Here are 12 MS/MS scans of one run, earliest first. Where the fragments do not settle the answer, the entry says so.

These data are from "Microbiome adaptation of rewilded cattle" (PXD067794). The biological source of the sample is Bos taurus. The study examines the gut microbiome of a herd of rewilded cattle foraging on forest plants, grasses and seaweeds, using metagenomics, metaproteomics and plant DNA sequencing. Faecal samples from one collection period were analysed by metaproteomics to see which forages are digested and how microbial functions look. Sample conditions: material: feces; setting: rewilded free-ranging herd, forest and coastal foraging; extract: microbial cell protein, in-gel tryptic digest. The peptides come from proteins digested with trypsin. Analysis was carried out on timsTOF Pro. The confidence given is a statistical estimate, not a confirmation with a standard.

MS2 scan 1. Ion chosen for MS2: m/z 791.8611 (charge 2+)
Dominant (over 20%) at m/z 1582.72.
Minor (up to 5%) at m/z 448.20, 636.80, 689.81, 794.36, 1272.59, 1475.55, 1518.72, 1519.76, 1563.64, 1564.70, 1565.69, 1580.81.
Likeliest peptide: FYHPDKEDGM[Oxidation]LSK [toss-up, 60%] or none of these [toss-up, 40%]
Labelled peaks: 1582.72 (parent) | 1272.59 (y11) | 448.20 (b3) | 636.80 (y11^2)

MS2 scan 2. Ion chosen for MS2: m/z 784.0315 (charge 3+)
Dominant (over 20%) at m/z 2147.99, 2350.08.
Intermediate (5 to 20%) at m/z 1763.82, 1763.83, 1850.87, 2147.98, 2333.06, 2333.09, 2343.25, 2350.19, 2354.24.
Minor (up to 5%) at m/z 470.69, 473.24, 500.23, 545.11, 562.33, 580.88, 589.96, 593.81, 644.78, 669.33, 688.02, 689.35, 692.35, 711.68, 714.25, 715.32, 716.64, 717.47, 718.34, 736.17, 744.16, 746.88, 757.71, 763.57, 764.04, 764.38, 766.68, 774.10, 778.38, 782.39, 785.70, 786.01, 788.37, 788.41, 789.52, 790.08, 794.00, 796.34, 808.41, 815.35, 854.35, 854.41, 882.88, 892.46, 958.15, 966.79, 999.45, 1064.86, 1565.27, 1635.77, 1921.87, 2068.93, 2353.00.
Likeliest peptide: TTPEASGAPSSDAISRLEEEM[Oxidation]R [toss-up, 60%] or none of these [toss-up, 40%]
Labelled peaks: 2147.99 (y20) | 2350.08 (parent) | 1763.82 (y16) | 1850.87 (y17) | 1635.77 (y14) | 1921.87 (y18) | 715.32 (b8) | 500.23 (b5)

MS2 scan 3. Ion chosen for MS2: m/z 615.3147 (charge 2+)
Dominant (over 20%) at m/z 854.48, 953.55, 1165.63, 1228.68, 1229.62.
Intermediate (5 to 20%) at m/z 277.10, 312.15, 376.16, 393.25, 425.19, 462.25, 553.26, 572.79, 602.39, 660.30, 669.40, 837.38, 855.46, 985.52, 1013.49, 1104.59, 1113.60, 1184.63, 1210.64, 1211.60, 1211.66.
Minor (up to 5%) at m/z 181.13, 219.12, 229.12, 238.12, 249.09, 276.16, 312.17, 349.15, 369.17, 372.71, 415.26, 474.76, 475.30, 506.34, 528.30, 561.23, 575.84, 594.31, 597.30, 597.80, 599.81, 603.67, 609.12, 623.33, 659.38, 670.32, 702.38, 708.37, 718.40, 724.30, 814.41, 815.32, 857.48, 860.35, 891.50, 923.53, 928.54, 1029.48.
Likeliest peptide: M[Oxidation]EVGQYIFVK [near certain, 99%]
Mods: oxidation on M1
Elemental formula: C57H88N12O16S
Theoretical neutral mass: 1228.6162 Da
Precursor error: -1.1 ppm
From protein: NADPH oxidase 2 (CYBB, O46522)
Protein positions: 319-328
Labelled peaks: 1229.62 (parent) | 854.48 (y7) | 953.55 (y8) | 393.25 (y3) | 376.16 (b3) | 837.38 (b7) | 660.30 (b6-CH4SO) | 669.40 (y5) | 249.09 (a2) | 561.23 (b5) | 506.34 (y4) | 724.30 (b6)

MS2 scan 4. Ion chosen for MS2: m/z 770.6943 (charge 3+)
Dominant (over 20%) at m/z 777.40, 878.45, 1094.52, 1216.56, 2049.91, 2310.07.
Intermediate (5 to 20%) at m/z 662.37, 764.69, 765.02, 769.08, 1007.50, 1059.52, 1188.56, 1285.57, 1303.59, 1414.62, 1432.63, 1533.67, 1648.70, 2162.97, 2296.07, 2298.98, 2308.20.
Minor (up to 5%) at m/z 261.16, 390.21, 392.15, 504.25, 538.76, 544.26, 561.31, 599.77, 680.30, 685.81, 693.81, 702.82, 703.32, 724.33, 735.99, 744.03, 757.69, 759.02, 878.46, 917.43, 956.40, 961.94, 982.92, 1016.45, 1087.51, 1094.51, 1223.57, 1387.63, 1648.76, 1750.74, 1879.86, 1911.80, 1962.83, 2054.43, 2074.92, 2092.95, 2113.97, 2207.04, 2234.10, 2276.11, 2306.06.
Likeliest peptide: FLESKGYDFESETDTETIAK [near certain, 99%]
Mods: none
Elemental formula: C102H152N22O39
Theoretical neutral mass: 2309.0587 Da
Precursor error: +1.0 ppm
From protein: Glutamine--fructose-6-phosphate aminotransferase [isomerizing] 1 (GFPT1, A0AAA9STY1)
Protein positions: 135-154
Labelled peaks: 2310.07 (parent) | 1216.56 (b10) | 2049.91 (y18) | 878.45 (y8) | 777.40 (y7) | 1094.52 (y10) | 765.02 (parent-NH3^3) | 1533.67 (b13) | 1432.63 (b12) | 1303.59 (b11) | 1414.62 (b12-H2O) | 764.69 (parent-H2O^3) | 1188.56 (a10) | 662.37 (y6) | 1648.70 (b14) | 1285.57 (b11-H2O) | 2162.97 (y19) | 1007.50 (y9) | 544.26 (b9^2) | 2074.92 (b18-H2O) | 1223.57 (y11) | 390.21 (b3) | 261.16 (b2) | 2092.95 (b18) | 538.76 (y10-H2O^2) | 504.25 (y9^2) | 599.77 (b10-H2O^2) | 1962.83 (b17-NH3) | 1016.45 (y18-H2O^2) | 685.81 (y12^2) | 1087.51 (b9) | 917.43 (y16^2) | 392.15 (internal DFE)

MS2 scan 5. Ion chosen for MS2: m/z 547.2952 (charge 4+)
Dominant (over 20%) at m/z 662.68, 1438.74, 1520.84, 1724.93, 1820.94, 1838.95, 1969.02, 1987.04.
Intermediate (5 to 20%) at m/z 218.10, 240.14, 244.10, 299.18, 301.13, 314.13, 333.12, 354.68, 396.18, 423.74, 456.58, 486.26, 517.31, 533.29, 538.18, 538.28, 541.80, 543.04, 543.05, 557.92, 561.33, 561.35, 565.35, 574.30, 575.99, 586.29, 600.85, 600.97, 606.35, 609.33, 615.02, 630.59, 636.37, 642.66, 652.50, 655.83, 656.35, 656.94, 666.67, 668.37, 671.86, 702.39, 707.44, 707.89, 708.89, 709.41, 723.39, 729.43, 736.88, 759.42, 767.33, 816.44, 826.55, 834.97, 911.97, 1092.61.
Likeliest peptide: SIFNGFSVTLKEDGFRGLAK [likely, 75%] or none of these [long shot, 25%]
Labelled peaks: 1969.02 (b18) | 1520.84 (y14) | 1724.93 (y16) | 662.68 (y18^3) | 708.89 (y13-NH3^2) | 543.04 (parent-NH3^4) | 486.26 (internal LKED)

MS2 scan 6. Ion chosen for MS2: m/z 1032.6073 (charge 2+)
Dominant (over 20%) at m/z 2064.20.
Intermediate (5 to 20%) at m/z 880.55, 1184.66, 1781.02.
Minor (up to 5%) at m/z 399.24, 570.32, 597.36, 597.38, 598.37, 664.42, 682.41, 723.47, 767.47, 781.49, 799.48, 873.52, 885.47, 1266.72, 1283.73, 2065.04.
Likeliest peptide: LGIPSTIVVPSTTPALTIQR [very likely, 90%]
Mods: none
Elemental formula: C93H162N24O28
Theoretical neutral mass: 2063.1990 Da
Precursor error: +0.5 ppm
From protein: L-serine dehydratase/L-threonine deaminase (SDS, Q0VCW4)
Protein positions: 79-98
Labelled peaks: 2064.20 (parent) | 1781.02 (y17) | 1184.66 (y11) | 880.55 (b9) | 682.41 (b7) | 1283.73 (y12) | 781.49 (b8) | 399.24 (y3-NH3) | 1266.72 (b13)

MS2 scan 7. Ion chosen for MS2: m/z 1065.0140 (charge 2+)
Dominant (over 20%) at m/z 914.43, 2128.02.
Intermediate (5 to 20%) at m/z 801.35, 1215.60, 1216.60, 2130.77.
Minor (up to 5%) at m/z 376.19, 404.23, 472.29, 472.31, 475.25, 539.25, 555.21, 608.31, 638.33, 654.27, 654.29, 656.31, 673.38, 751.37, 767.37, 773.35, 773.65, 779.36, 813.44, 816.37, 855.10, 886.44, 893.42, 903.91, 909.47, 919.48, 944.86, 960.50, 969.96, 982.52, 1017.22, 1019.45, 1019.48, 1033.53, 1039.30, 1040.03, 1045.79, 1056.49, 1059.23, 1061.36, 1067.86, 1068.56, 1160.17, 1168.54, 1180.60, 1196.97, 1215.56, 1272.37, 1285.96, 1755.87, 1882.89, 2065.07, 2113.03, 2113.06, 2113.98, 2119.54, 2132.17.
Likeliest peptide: VFEYDFLPVGDM[Oxidation]LDSLPR [very likely, 90%]
Mods: oxidation on M12
Elemental formula: C98H145N21O30S
Theoretical neutral mass: 2128.0187 Da
Precursor error: -2.5 ppm
From protein: Acyl-coenzyme A oxidase (ACOX3, A0AAA9SE78)
Protein positions: 85-102
Labelled peaks: 914.43 (b7) | 801.35 (b6) | 1215.60 (y11) | 555.21 (internal FEYD) | 1056.49 (parent-NH3^2) | 376.19 (b3) | 654.27 (b5) | 472.29 (y4) | 1019.48 (y9) | 608.31 (y11^2) | 1882.89 (y16) | 539.25 (b4) | 773.35 (a6)

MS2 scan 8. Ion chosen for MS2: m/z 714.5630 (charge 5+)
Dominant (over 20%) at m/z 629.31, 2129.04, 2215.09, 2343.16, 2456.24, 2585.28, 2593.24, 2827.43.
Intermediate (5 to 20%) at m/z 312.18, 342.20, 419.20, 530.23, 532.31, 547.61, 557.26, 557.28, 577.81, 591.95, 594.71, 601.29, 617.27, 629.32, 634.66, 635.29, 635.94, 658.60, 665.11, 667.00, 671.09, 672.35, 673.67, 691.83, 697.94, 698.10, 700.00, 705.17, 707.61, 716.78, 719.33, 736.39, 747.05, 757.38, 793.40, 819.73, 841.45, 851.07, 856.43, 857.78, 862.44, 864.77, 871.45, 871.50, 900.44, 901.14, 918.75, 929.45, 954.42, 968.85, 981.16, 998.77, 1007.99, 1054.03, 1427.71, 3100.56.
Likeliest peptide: HTYQVLELELQSLLNM[Oxidation]KEALEHTLEETNAR [very likely, 90%]
Mods: oxidation on M16
Elemental formula: C154H250N42O53S
Theoretical neutral mass: 3567.7879 Da
Precursor error: -2.6 ppm
From protein: Keratin, type I cytoskeletal 20 (KRT20, A6QQQ9)
Protein positions: 291-320
Labelled peaks: 2215.09 (y19) | 2456.24 (y21) | 2827.43 (y24) | 2343.16 (y20) | 2585.28 (y22) | 629.31 (b5) | 862.44 (y22^3) | 557.28 (b9^2) | 1007.99 (y17^2) | 530.23 (b4) | 719.33 (y6) | 547.61 (y14^3) | 871.45 (b7)

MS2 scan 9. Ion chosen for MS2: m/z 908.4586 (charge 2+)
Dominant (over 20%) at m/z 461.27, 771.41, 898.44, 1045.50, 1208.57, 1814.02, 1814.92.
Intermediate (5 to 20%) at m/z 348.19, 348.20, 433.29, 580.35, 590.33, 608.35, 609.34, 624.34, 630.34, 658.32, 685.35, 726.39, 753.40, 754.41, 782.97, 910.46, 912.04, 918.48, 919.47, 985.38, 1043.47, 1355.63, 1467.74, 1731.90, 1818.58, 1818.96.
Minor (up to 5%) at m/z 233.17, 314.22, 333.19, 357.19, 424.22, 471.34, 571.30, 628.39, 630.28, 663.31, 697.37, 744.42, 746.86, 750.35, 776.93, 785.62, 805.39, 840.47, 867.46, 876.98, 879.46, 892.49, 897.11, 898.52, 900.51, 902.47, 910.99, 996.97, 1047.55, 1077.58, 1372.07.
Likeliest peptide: SLFLFYFPAAYYASR [very likely, 90%]
Mods: none
Elemental formula: C92H122N18O21
Theoretical neutral mass: 1814.9032 Da
Precursor error: -0.3 ppm
From protein: Glucose-6-phosphatase 3 (G6PC3, Q148G2)
Protein positions: 37-51
Labelled peaks: 898.44 (y8) | 1045.50 (y9) | 771.41 (b6) | 461.27 (b4) | 1208.57 (y10) | 348.19 (b3) | 608.35 (b5) | 753.40 (b6-H2O) | 590.33 (b5-H2O) | 580.35 (a5) | 1355.63 (y11) | 918.48 (b7) | 424.22 (internal LFY) | 333.19 (y3)

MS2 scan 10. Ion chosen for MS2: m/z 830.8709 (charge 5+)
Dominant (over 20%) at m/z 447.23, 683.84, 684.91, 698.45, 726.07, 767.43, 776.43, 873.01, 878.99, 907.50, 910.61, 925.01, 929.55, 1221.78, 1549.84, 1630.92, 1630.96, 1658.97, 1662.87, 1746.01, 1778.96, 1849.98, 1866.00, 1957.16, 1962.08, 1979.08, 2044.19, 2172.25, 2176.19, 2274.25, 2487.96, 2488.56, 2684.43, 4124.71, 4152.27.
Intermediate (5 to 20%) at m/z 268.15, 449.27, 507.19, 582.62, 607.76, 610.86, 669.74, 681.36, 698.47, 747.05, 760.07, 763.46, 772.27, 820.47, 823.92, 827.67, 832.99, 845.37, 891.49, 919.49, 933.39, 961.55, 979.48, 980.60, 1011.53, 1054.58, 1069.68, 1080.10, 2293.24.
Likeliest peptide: LLLELKHSDIGPFSVESLQSVINYVM[Oxidation]PTIVLPVINKK [very likely, 90%]
Mods: oxidation on M26
Elemental formula: C192H317N45O54S
Theoretical neutral mass: 4149.3163 Da
Precursor error: +0.4 ppm
From protein: Bactericidal permeability-increasing protein (BPI, P17453)
Protein positions: 410-446
Labelled peaks: 873.01 (y15^2) | 1979.08 (b18) | 2176.19 (b20-H2O) | 1866.00 (b17) | 929.55 (y16^2) | 1778.96 (b16) | 2044.19 (y18) | 2172.25 (y19) | 1962.08 (b18-NH3) | 698.45 (y6) | 684.91 (y12^2) | 910.61 (y8) | 1630.96 (y14) | 1221.78 (y11) | 1957.16 (y17) | 2293.24 (b21)

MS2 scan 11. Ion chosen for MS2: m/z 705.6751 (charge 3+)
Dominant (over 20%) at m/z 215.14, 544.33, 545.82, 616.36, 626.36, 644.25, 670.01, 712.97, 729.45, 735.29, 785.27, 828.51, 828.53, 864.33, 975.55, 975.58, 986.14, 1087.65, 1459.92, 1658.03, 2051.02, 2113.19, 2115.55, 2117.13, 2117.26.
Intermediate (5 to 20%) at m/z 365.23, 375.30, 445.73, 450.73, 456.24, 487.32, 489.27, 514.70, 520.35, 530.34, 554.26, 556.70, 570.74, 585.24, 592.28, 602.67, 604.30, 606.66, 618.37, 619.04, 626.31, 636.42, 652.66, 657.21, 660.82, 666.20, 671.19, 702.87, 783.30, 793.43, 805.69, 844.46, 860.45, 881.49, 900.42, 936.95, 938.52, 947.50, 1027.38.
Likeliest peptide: LEDDFDEYIM[Oxidation]VIENIIK [near certain, 99%]
Mods: oxidation on M10
Elemental formula: C95H147N19O33S
Theoretical neutral mass: 2114.0129 Da
Precursor error: -4.5 ppm
From protein: Complement C3 (C3, Q2UVX4)
Protein positions: 1552-1568
Labelled peaks: 729.45 (y6) | 975.55 (y8) | 864.33 (b7) | 616.36 (y5) | 626.36 (y10^2) | 828.51 (y7) | 735.29 (b6) | 456.24 (internal VIEN) | 487.32 (y4) | 365.23 (y6^2) | 936.95 (y15^2) | 1027.38 (b8)

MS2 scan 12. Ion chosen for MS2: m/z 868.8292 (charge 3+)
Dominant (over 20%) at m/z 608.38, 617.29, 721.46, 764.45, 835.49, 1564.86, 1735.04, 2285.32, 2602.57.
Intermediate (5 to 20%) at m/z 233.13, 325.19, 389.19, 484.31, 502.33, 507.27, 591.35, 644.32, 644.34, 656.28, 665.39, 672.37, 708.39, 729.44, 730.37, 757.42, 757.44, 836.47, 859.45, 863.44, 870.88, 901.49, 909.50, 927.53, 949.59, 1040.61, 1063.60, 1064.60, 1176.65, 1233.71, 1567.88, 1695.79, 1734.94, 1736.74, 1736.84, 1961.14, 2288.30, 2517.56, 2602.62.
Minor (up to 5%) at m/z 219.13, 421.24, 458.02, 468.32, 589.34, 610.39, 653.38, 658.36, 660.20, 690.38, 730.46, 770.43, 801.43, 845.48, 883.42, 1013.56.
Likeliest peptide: GYVPNLLGIIPYAGIDLAVYELLK [very likely, 90%]
Mods: none
Elemental formula: C126H198N26O33
Theoretical neutral mass: 2603.4615 Da
Precursor error: +1.7 ppm
From protein: Mitochondrial adenyl nucleotide antiporter SLC25A24 (SLC25A24, A5PJZ1)
Protein positions: 346-369
Labelled peaks: 1564.86 (y14) | 2285.32 (y21) | 764.45 (y6) | 608.38 (internal PNLLGI) | 835.49 (y7) | 617.29 (internal PYAGID) | 1064.60 (y9 13C) | 757.42 (b7) | 927.53 (b9) | 1040.61 (b10) | 1063.60 (y9) | 1233.71 (y11) | 1961.14 (y18) | 665.39 (y5) | 502.33 (y4) | 484.31 (y4-H2O) | 644.34 (b6)